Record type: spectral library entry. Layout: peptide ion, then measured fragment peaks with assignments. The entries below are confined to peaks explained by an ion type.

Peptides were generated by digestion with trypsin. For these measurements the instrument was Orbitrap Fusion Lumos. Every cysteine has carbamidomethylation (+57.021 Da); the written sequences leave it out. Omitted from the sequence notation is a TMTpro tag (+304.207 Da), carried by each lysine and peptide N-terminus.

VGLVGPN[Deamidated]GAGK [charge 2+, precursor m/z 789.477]
305.214	508 whole tag
376.287	287 a1
404.284	865 b1
451.320	611 y1
461.306	271 b2
508.342	308 y2
546.393	379 a3
574.388	1000 b3
636.399	843 y4
673.454	531 b4
730.480	307 b5
751.430	363 y5
848.480	291 y6
905.505	458 y7
How sure: confident

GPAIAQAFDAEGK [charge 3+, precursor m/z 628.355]
200.102	247 internal-AQ
263.102	134 internal-FD
305.215	189 whole tag
451.320	427 y1
508.340	1000 y2
530.325	932 b3
637.388	399 y3
643.410	930 b4
708.419	269 y4
714.448	332 b5
823.447	211 y5
842.504	204 b6
How sure: confident